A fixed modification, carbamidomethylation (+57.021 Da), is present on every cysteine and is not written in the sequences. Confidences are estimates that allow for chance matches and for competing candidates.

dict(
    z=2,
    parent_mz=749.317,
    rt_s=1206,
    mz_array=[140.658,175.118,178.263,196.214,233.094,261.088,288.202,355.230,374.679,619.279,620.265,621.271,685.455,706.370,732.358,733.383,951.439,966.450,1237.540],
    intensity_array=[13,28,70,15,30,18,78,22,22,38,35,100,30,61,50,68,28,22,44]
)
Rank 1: MENGDSMSDKDLR
Reliability: good, 90%
Modifications: none; Formula: C57H96N18O25S2; Intensity explained: 43%; Backbone bonds with an ion: 5 of 12; Residues whose order the peaks leave open: M1-E2, N3-D5, S6-M7, S8-D11
Annotation: {"175.12": "y1", "288.20": "y2", "733.38": "y6", "951.44": "y8", "1237.54": "y11", "619.28": "y11++", "261.09": "b2", "233.09": "a2"}

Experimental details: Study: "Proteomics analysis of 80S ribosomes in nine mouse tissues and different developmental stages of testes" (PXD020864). The biological source of the sample is Mus musculus. The sample: material: liver; time: adult; extract: 80S ribosome (monosome) proteins. Peptides were produced with trypsin as the protease. The fragmentation method was HCD, and the measurements were made on Orbitrap Fusion Lumos.